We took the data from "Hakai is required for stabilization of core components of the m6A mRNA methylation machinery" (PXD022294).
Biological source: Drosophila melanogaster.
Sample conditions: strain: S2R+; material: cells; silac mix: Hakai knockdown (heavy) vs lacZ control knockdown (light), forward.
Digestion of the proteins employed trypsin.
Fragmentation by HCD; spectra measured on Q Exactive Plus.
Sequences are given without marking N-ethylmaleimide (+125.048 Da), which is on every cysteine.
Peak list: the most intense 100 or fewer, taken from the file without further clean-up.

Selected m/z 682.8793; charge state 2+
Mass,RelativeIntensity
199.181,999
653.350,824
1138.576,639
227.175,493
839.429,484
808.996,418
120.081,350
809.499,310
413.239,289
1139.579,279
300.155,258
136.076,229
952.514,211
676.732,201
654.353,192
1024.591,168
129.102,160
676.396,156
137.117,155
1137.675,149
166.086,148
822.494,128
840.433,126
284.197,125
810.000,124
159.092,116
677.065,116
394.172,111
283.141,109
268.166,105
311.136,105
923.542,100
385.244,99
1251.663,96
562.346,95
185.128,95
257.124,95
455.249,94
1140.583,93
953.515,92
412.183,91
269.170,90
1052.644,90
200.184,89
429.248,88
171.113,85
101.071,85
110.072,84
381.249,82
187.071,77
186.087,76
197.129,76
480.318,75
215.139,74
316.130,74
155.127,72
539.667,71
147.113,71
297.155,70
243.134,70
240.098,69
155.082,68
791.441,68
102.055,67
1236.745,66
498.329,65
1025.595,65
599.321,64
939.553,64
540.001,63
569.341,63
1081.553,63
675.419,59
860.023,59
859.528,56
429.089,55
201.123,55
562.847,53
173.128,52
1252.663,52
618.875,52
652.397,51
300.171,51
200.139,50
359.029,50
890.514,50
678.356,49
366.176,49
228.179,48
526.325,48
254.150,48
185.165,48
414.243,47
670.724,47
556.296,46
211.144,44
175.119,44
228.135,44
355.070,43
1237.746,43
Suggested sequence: ILGELWPTWGGK(+8.01)
Certainty: 99%
Mods: a heavy SILAC label on K12
Theoretical neutral mass: 1363.7380 Da
Mass error: +4.4 ppm
Matched intensity: 52%
Bond coverage: 9 of 11
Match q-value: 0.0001
Neutral mass: 1363.744 Da
Order not fixed by the main ion series: W9-G11
Marked peaks:
102.055 imm E
137.117 y1-H2O
155.127 y1
159.092 imm W
171.113 internal-LG
187.071 internal-GE
199.181 a2
200.184 a2 13C
215.139 internal-EL-CO
227.175 b2
228.179 b2 13C
243.134 internal-EL
284.197 b3
300.155 internal-LGE
300.171 internal-LW
385.244 a4
413.239 b4
414.243 b4 13C
455.249 y4
498.329 a5
526.325 b5
556.296 y5
653.350 y6
654.353 y6 13C
791.441 b7-H2O
839.429 y7
840.433 y7 13C
952.514 y8
953.515 y8 13C
1081.553 y9
1138.576 y10
1139.579 y10 13C
1140.583 y10 13C2
1251.663 y11
1252.663 y11 13C